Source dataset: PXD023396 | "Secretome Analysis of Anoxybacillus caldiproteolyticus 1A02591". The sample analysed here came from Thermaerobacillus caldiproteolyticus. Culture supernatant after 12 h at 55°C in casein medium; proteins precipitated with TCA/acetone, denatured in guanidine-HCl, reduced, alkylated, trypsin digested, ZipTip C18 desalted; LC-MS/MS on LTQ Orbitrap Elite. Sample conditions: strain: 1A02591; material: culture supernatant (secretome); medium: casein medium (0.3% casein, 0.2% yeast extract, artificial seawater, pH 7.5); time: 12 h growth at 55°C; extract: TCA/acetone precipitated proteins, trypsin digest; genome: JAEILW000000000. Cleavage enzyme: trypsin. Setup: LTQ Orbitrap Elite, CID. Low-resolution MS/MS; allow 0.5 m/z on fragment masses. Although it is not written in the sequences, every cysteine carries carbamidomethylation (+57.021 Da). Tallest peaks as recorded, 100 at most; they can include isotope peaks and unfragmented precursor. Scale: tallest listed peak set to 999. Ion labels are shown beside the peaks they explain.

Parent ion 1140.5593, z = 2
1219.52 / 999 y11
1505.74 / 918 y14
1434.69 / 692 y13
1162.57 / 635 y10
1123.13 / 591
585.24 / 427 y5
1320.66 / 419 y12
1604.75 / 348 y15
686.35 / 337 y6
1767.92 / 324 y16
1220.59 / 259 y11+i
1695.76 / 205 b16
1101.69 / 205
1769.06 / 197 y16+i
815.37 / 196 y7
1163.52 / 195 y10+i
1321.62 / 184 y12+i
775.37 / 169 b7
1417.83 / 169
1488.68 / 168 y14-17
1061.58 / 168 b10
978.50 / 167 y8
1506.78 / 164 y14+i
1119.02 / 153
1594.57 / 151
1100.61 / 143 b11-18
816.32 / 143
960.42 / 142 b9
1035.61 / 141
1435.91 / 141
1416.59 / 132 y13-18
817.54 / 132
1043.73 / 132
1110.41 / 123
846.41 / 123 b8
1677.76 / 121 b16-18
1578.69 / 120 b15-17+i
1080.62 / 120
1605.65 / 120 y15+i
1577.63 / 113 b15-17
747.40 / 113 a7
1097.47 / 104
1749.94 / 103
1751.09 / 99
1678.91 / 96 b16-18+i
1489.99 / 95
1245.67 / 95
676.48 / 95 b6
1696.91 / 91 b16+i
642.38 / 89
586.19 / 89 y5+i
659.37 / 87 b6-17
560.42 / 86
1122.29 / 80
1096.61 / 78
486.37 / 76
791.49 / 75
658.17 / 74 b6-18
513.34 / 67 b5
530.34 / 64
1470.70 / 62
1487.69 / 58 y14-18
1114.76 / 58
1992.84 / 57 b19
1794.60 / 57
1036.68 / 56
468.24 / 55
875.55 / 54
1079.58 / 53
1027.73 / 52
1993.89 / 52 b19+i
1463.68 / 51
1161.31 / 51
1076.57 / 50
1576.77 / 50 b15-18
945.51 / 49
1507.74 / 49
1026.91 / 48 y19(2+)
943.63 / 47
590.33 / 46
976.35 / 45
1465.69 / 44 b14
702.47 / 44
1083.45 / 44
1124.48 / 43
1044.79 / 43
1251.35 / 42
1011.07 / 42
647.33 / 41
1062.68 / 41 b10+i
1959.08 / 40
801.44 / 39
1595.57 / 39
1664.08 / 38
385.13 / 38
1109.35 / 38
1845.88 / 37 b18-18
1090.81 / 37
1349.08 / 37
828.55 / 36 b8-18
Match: VQEGVYVANTGPSYETPAEIR
Conf.: firm
Modified residues: none
Chemical formula: C100H154N26O35
Monoisotopic mass: 2279.1070 Da
Explained intensity: 67%
Backbone bonds with an ion: 13 of 20
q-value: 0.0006
Protein: Purine nucleoside phosphorylase (HNR31_000077, A0A7W0BX90)
Protein's organism: Thermaerobacillus caldiproteolyticus
Neutral mass: 2279.104 Da
Residues the ladder does not order: V1-Q2, E3-V5, P12-S13, P17-E19, I20-R21